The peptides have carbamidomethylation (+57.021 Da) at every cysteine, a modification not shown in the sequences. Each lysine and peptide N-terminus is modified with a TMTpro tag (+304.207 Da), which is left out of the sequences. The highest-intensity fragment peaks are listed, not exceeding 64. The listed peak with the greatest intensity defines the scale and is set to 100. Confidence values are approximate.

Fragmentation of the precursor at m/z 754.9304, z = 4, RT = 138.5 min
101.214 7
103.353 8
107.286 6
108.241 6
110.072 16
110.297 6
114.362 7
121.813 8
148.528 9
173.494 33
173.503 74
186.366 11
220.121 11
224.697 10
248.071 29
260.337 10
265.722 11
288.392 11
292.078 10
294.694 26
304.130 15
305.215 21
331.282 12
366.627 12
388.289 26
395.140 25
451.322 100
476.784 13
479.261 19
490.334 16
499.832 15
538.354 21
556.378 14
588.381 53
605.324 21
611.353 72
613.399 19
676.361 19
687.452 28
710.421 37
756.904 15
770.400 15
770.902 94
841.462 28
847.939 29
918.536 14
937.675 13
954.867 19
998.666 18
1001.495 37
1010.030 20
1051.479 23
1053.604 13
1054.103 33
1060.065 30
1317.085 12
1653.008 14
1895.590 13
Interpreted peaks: 451.322 is y1; 770.902 is b10^2; 588.381 is y2; 847.939 is b12^2; 687.452 is y3; 294.694 is y2^2; 1051.479 is b8; 305.215 is cleaved tag; 605.324 is b4; 1010.030 is b15^2; 613.399 is y8^2; 479.261 is internal-PGPVQ; 676.361 is b5; 998.666 is y6; 110.072 is imm H
Best hit: GAGDAMEN(+0.98)GKPGPVQVVLVHK
Confidence: very likely
Other contenders: none close
Modified residues: deamidation on N8 | Formula: C115[13C]21H225N29[15N]6O38S | Monoisotopic mass: 3015.6997 Da | Matched intensity: 39% | Backbone bonds with an ion: 10 of 20 | Source protein: Atlastin-3 (Atl3, Q91YH5) | Protein positions: 14-34 | Protein's organism: Mus musculus | Neutral mass: 3015.692 Da

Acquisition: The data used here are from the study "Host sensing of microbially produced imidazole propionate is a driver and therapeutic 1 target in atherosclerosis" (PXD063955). Organism: Mus musculus. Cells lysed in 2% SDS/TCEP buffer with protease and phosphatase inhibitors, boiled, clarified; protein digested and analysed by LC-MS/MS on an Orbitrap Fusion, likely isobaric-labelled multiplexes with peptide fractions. Cleavage enzyme: trypsin. Recorded with HCD fragmentation (instrument: Orbitrap Fusion).